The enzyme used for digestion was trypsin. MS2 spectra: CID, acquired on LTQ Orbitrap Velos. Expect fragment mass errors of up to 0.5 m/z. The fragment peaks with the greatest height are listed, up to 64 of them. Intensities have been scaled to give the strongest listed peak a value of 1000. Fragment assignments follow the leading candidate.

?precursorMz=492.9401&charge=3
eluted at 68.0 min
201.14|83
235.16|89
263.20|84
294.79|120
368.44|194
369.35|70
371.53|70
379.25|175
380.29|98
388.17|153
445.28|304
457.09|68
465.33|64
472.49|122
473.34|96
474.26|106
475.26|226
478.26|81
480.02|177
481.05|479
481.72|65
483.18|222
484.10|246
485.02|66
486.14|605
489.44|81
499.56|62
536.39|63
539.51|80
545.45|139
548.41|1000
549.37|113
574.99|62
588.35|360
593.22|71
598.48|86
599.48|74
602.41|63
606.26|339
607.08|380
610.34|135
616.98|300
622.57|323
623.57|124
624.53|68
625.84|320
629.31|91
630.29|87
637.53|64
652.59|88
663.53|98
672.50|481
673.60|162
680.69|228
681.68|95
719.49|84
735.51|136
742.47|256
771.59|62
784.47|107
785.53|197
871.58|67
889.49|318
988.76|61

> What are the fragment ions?
y3 +NVR (388.17), y4 +T (489.44), y5 +V (588.35), y5++ (294.79), y6 +F (735.51), y6++ (368.44), y11++ (625.84), b6 (629.31), b7 +I (742.47), b8 +F (889.49), b8++ (445.28), b10++ +VT (545.45), b11++ +N (602.41), y11-H2O++ (616.98), b8-H2O (871.58), b10-H2O++ (536.39)

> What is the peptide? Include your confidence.
1. LLSEADIFVTNVR 99%